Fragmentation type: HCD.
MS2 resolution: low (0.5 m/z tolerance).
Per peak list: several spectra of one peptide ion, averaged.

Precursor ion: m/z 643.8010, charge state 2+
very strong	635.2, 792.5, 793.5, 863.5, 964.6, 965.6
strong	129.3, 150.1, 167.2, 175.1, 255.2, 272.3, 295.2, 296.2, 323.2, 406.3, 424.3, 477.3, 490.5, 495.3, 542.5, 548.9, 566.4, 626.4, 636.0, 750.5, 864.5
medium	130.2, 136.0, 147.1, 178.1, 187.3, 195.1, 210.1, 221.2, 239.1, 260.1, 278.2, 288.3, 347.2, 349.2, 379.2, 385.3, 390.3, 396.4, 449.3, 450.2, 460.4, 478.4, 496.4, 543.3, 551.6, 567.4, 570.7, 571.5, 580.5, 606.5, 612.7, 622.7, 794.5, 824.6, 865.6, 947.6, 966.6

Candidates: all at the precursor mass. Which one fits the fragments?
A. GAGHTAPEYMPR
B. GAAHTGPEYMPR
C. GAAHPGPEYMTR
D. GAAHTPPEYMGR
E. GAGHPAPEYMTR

The answer is A. In terms of matched b and y ions, the counts are 13 for A, 8 for B, 3 for C, 2 for D and 6 for E.

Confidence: 99%
Ion assignments: 175.1 is y1, 255.2 is y2-NH3, 272.3 is y2, 295.2 is a4, 323.2 is b4, 385.3 is y3-H2O, 396.4 is a5, 406.3 is b5-H2O, 424.3 is b5, 477.3 is b6-H2O, 478.4 is b6-H2O M+1, 495.3 is b6, 551.6 is y9²⁺, 566.4 is y4, 567.4 is y4 M+1, 635.2 is parent-H2O²⁺, 792.5 is y6, 793.5 is y6 M+1, 863.5 is y7, 964.6 is y8